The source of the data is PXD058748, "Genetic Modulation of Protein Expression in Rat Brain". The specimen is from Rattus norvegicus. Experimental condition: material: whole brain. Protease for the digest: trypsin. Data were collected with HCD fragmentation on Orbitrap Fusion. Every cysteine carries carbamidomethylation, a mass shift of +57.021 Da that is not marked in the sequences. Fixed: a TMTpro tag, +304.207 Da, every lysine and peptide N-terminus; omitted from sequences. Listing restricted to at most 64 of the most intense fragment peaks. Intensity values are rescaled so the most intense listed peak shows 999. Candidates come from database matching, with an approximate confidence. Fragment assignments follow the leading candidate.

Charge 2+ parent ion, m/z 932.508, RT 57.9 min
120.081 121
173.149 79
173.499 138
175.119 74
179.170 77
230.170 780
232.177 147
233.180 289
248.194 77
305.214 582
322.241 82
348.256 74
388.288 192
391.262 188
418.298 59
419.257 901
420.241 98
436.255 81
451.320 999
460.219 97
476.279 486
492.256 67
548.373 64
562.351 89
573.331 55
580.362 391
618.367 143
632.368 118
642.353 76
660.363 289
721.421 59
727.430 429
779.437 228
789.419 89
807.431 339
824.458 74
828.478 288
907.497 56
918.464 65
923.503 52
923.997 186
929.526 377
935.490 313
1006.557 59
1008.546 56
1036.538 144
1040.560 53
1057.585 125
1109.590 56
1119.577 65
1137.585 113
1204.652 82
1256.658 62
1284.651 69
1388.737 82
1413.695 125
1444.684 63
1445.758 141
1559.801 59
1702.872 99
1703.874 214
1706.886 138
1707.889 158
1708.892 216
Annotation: 451.320 y1 +K; 580.362 y2 +E; 727.430 y3 +F; 828.478 y4 +T; 929.526 y5 +T; 1057.585 y6 +Q; 1204.652 y7 +F; 1388.737 y9 +PS; 1445.758 y10 +G; 419.257 b1 +N; 476.279 b2 +G; 573.331 b3 +P; 660.363 b4 +S; 807.431 b5 +F; 935.490 b6 +Q; 1036.538 b7 +T; 1137.585 b8 +T; 1284.651 b9 +F; 1413.695 b10 +E; 562.351 y2-H2O; 1040.560 y6-NH3; 642.353 b4-H2O; 789.419 b5-H2O; 918.464 b6-NH3; 1119.577 b8-H2O; 391.262 a1; 632.368 a4; 779.437 a5; 907.497 a6; 1008.546 a7; 1109.590 a8; 1256.658 a9; 923.503 precursor-H2O(2+); 923.997 precursor-NH3(2+); 460.219 internal PSFQ; 120.081 imm. F; 305.214 cleaved tag
Leading candidate: NGPSFQTTFEK (prob. 99%)
Molecular formula: C72[13C]14H132N16[15N]4O25; Cleavages seen: 10 of 10; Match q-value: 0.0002; Protein match: Vacuolar protein sorting 13 homolog C (Vps13c, A0A8I5ZMR7); Taxon: Rattus norvegicus; Neutral mass: 1863.001 Da